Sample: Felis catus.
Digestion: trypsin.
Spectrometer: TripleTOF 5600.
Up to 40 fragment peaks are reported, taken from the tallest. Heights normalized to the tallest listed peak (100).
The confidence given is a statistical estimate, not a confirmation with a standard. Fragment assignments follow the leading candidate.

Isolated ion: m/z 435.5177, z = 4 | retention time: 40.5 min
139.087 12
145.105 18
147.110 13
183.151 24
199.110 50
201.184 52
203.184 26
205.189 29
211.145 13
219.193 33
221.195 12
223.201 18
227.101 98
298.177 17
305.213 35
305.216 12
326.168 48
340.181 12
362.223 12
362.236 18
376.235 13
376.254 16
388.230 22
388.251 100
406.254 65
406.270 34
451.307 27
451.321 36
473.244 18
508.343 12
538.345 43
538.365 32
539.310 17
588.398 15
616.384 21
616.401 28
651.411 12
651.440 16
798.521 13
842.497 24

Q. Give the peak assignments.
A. 451.321 (y1), 616.401 (b3), 842.497 (b5), 473.244 (int. PEVF), 651.440 (y3), 305.216 (intact tag)

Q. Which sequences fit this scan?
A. [+304.2054]-TPLPEVFLSK[+304.2054] (confidence 0.99)

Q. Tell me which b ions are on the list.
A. b3 and b5.

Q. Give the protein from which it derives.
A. Vitamin D-binding protein (GC, A0ABI7XRM3), residues 354 to 363.

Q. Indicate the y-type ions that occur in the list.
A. y1 and y3.

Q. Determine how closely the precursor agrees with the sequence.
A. Calculation gives m/z 435.5195, hence an error of -4.2 ppm.